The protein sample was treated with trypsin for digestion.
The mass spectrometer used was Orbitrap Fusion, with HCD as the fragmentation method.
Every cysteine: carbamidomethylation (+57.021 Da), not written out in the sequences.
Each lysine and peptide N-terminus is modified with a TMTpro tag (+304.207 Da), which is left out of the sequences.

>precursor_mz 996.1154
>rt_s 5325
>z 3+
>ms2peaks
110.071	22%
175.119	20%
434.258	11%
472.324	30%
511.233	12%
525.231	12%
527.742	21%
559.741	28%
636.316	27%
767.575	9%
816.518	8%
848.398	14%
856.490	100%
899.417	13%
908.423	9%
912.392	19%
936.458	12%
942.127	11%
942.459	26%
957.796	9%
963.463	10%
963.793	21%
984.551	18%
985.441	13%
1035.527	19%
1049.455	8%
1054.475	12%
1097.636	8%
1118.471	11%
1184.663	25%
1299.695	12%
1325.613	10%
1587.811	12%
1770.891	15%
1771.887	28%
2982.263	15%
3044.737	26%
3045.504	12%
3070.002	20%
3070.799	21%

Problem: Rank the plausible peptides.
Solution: ESDM[Oxidation]EHS[Phospho]PSGTEDSLQPATDLLAR
Confidence: 0.99

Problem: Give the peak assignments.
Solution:
110.07 → Imm-H
175.12 → y1+
434.26 → b1+
472.32 → y4+
525.23 → b6++
559.74 → b7-H3PO4++
636.32 → b3+
848.40 → b5-CH4SO+
856.49 → y8+
912.39 → b5+
963.46 → p-H3PO4+++
963.79 → p-H3PO4+++ M+1
984.55 → y9+
1049.46 → b6+
1097.64 → y10+
1118.47 → b7-H3PO4+
1184.66 → y11+
1299.70 → y12+
1770.89 → y17+
1771.89 → y17+ M+1

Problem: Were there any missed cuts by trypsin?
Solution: No.

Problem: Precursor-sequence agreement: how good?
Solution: That is an error of +0.3 ppm, since the calculated m/z is 996.1151.